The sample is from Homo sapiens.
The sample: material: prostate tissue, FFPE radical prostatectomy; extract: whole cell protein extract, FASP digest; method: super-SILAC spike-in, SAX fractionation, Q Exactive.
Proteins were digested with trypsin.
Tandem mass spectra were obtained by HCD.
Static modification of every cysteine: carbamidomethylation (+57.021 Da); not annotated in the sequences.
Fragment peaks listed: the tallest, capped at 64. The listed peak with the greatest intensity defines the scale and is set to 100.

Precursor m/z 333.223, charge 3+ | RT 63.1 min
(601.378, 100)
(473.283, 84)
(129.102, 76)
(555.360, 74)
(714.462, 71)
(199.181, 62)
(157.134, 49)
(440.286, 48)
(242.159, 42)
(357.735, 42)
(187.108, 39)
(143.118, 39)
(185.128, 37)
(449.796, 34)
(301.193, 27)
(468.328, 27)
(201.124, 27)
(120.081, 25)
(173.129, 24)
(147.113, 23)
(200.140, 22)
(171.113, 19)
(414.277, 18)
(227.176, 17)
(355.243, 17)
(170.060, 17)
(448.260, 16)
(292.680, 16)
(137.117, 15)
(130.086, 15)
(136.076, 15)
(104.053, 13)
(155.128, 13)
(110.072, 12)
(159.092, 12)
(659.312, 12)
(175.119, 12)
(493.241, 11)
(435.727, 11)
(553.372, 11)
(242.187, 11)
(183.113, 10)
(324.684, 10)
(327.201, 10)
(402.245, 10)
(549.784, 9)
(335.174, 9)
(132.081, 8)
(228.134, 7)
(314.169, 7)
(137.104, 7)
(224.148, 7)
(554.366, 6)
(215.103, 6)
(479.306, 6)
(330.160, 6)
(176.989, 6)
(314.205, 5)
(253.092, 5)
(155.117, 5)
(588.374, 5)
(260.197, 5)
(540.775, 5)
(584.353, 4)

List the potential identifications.
1. VAILKANLR, almost certain, 99%

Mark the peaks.
143.12	a2
171.11	b2
175.12	y1
292.68	y5-NH3++
301.19	y5++
357.74	y6++
402.25	y3
414.28	y7++
449.80	y8++
473.28	y4
584.35	y5-NH3
601.38	y5
714.46	y6

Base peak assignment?
The peak at m/z 601.378 comes from y5, that is, the last 5 residues (KANLR), charge 1+.

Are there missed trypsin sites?
No cut occurred after K5, so the count is 1.

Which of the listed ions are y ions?
y1, y3, y4, y5, y6, y7 and y8.

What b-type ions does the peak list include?
b2.